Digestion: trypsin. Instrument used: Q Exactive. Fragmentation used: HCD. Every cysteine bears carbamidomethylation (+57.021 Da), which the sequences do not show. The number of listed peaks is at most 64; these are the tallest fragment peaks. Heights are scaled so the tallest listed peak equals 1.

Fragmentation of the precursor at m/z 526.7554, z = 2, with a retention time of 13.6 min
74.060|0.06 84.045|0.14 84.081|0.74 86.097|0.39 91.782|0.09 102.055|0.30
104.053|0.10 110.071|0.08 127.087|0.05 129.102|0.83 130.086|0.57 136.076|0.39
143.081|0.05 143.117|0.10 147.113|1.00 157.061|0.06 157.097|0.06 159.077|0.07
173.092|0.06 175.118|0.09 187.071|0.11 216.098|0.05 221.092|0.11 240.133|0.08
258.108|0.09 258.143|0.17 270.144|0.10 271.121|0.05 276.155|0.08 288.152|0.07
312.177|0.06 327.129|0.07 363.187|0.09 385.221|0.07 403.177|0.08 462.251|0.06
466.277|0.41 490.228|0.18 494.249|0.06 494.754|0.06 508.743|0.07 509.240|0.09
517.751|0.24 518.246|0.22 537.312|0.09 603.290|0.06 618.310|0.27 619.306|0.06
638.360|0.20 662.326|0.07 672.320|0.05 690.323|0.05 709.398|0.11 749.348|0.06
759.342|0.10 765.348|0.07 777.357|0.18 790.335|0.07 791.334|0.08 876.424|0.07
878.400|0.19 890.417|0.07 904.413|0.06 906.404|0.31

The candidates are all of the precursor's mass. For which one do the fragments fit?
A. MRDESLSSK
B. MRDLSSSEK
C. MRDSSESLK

(B)
b and y ions matched in the spectrum: 5 for A, 9 for B and 5 for C.

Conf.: confident, 99%
Marked peaks: immonium E-H2O 84.05, immonium K-NH3 84.08, immonium L/I 86.10, immonium E 102.06, immonium M 104.05, y1-H2O 129.10, y1-NH3 130.09, y1 147.11, y2-H2O 258.14, b2-NH3 271.12, y2 276.16, b2 288.15, y3 363.19, int(RDL) 385.22, b3 403.18, precursor-H2O^2 517.75, precursor-NH3^2 518.25, b5 603.29, a6 662.33, b6-H2O 672.32, b6 690.32, b7-H2O 759.34, b7 777.36, a8 878.40, b8 906.40